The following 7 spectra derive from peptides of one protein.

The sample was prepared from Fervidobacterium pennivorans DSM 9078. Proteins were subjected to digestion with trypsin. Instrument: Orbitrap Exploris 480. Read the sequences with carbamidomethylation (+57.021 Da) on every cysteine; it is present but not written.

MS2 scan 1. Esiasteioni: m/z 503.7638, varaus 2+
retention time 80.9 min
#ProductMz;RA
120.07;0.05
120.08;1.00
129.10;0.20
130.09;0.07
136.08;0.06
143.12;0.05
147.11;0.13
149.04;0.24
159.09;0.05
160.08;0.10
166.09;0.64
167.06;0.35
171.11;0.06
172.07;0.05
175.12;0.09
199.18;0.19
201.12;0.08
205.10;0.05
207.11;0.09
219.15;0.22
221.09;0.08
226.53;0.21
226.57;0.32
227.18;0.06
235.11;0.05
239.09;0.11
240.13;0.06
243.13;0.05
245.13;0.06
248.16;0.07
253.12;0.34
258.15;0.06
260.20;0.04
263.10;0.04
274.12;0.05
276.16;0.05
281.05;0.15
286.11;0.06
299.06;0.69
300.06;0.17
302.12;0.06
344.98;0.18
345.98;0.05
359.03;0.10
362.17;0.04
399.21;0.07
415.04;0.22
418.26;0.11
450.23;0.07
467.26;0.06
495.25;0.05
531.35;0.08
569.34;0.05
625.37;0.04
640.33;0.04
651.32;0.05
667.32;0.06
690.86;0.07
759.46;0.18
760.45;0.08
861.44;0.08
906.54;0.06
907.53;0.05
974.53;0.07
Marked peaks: immonium F at 120.08, y1 at 166.09, a2 at 199.18, b2 at 227.18, y2-H2O at 235.11, y2 at 253.12, internal NGN at 286.11, y4 at 495.25, b6 at 625.37
Putative peptide: LLNGNLESF
Estimated probability: 0.98

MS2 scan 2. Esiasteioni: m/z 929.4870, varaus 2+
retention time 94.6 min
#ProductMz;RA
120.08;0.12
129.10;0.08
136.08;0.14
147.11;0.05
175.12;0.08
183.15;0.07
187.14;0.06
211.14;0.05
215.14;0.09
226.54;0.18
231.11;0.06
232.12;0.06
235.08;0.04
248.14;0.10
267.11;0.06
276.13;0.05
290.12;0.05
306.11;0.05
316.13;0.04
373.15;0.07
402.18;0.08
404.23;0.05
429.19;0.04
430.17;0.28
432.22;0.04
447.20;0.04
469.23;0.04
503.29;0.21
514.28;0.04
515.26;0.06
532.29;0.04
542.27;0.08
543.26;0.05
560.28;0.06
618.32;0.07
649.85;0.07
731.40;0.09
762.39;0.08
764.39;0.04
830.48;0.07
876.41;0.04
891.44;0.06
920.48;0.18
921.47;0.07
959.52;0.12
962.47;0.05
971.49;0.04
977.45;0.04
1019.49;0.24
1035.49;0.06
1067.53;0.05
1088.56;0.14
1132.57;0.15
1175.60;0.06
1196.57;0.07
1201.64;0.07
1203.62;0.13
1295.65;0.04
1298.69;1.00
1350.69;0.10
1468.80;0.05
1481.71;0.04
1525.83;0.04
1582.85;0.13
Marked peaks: immonium F at 120.08, y1 at 175.12, internal LP-CO at 183.15, internal LP at 211.14, a2 at 248.14, b2 at 276.13, b3-NH3 at 316.13, b4-NH3 at 373.15, b5-H2O at 429.19, b5-NH3 at 430.17, b5 at 447.20, internal PLEE at 469.23, y5 at 503.29, a6 at 532.29, b6-H2O at 542.27, b6-NH3 at 543.26, b6 at 560.28, y6 at 618.32, y12++ at 649.85, y7 at 731.40, y8 at 830.48, precursor-H2O++ at 920.48, y9 at 959.52, y10 at 1088.56, y11 at 1201.64, y12 at 1298.69, y14 at 1468.80, y15 at 1525.83, y16 at 1582.85
Putative peptide: QFGGGLPLEEVIDTGVAR
Estimated probability: 0.99

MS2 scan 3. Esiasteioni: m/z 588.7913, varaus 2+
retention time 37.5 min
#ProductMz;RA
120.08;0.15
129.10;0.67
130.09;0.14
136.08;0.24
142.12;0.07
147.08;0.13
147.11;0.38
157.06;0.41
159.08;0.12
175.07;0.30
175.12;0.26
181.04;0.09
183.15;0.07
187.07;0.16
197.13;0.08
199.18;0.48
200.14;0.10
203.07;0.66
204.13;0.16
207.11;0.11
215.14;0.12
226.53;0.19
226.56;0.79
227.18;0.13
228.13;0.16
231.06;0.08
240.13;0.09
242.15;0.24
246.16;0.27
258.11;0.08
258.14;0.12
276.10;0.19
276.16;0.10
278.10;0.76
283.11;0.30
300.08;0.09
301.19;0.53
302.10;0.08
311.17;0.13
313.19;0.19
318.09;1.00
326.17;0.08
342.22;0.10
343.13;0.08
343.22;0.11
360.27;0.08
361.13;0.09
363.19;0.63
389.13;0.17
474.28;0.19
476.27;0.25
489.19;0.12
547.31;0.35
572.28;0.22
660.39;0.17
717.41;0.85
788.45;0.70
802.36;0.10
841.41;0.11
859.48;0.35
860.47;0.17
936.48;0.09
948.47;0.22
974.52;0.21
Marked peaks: y1-H2O at 129.10, y1-NH3 at 130.09, y1 at 147.11, internal DA-CO at 159.08, a2 at 175.07, internal DA at 187.07, b2 at 203.07, internal DD at 231.06, internal AGL at 242.15, y2-H2O at 258.14, y2 at 276.16, b3-H2O at 300.08, internal DDA at 302.10, internal AAGL at 313.19, b3 at 318.09, y3 at 363.19, b4 at 389.13, y4 at 476.27, y5 at 547.31, y6 at 660.39, y7 at 717.41, y8 at 788.45, y9 at 859.48, y10 at 974.52
Putative peptide: SDDAAGLAISEK
Estimated probability: 0.99

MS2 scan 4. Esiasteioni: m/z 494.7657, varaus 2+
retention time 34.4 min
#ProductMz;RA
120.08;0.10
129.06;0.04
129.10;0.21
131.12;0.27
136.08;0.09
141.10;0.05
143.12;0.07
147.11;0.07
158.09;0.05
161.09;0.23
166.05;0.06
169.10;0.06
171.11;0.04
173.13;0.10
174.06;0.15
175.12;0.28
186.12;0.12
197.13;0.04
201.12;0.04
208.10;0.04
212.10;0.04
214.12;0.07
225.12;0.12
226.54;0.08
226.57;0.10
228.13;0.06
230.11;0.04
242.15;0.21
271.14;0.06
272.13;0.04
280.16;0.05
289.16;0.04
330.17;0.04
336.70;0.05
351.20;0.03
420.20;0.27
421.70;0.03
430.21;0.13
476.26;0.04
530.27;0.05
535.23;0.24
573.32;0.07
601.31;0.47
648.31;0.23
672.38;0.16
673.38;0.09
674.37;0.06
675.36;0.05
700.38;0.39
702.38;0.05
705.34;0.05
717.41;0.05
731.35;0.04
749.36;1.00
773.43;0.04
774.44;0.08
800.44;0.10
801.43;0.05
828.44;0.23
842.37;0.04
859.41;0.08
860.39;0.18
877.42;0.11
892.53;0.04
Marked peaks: y2 at 161.09, y3-H2O at 271.14, b4 at 530.27, a5 at 573.32, b5 at 601.31, a6 at 672.38, b6 at 700.38, a7 at 800.44, b7 at 828.44
Putative peptide: MRELAVQAA
Estimated probability: 0.95

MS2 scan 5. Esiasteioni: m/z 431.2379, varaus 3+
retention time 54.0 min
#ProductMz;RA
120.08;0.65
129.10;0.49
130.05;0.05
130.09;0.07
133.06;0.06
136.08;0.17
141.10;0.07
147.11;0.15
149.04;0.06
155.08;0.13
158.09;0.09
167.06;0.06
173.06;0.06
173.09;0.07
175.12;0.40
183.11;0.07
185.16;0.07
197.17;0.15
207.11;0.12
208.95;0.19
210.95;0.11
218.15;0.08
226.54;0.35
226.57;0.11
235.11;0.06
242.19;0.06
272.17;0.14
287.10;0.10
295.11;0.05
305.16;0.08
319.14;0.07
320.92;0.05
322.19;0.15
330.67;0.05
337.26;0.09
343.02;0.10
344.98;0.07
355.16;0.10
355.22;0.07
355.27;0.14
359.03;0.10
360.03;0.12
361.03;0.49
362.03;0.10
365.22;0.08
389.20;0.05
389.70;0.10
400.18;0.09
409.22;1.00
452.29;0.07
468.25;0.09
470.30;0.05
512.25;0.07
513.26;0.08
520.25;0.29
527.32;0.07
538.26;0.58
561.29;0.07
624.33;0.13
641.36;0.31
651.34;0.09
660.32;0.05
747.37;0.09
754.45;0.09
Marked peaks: immonium F at 120.08, y1-NH3 at 158.09, internal N(+0.98)G at 173.06, y1 at 175.12, internal SF-CO at 207.11, internal SF at 235.11, b2 at 242.19, internal N(+0.98)GN at 287.10, y2-NH3 at 305.16, y2 at 322.19, b3-H2O at 337.26, b3 at 355.27, internal LN(+0.98)GN at 400.18, y3 at 409.22, b4-H2O at 452.29, b4 at 470.30, y4-H2O at 520.25, b5 at 527.32, y4 at 538.26, b6-NH3 at 624.33, b6 at 641.36, y5 at 651.34, y6-H2O at 747.37, b7 at 754.45
Putative peptide: KLLN(+0.98)GNLESFR
Estimated probability: 0.98

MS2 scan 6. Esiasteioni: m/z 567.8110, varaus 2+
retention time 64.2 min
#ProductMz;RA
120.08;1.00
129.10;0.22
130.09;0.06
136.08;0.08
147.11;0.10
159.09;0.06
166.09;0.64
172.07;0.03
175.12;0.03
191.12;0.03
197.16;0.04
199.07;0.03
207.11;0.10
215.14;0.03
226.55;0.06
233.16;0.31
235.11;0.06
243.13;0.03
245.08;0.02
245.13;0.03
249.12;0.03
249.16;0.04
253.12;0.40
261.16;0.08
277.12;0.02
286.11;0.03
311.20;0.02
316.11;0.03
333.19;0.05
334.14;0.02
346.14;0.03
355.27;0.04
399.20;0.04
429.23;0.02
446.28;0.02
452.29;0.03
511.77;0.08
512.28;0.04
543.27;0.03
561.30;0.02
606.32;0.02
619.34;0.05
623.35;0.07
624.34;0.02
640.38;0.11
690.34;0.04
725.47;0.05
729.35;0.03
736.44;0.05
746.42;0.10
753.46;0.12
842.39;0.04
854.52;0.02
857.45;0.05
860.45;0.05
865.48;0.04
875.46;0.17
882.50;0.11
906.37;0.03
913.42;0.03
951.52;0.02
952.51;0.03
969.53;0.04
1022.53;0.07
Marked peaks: immonium F at 120.08, y1 at 166.09, internal NG at 172.07, internal LE-CO at 215.14, y2-H2O at 235.11, internal LE at 243.13, y2 at 253.12, internal NGN at 286.11, b3 at 355.27, internal LNGN at 399.20, b4-NH3 at 452.29, b6-NH3 at 623.35, b6 at 640.38, a7 at 725.47, b7-NH3 at 736.44, b7 at 753.46, b8-NH3 at 865.48, b8 at 882.50, b9-H2O at 951.52, b9-NH3 at 952.51, b9 at 969.53
Putative peptide: KLLNGNLESF
Estimated probability: 0.99

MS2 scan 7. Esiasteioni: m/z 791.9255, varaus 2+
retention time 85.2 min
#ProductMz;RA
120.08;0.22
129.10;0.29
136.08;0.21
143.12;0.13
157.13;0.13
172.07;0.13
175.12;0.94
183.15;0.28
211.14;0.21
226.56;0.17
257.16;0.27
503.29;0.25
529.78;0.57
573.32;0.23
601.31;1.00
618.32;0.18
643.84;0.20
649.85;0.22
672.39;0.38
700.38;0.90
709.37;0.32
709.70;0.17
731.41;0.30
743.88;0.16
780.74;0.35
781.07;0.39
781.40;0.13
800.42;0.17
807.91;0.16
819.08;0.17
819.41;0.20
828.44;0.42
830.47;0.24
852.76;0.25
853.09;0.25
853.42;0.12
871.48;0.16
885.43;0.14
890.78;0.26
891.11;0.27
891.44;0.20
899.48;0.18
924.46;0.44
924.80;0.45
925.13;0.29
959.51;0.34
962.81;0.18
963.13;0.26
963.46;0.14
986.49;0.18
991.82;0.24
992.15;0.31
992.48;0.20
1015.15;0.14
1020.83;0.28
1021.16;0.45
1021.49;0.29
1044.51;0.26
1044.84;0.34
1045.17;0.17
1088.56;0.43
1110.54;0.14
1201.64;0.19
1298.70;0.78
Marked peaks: b3 at 172.07, y1 at 175.12, y5 at 503.29, y6 at 618.32, y12++ at 649.85, y7 at 731.41, y8 at 830.47, y9 at 959.51, y10 at 1088.56, y11 at 1201.64, y12 at 1298.70
Putative peptide: GGGLPLEEVIDTGVAR
Estimated probability: 0.99

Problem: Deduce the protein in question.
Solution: Flagellin (Ferpe_1852, H9UEF9).

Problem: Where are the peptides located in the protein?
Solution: SDDAAGLAISEK (40-51), MRELAVQAA (90-98), KLLNGNLESF (134-143), KLLNGNLESFR (134-144), LLNGNLESF (135-143), QFGGGLPLEEVIDTGVAR (232-249), GGGLPLEEVIDTGVAR (234-249).

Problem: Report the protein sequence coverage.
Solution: They account for 50 of the protein's 390 residues (13%).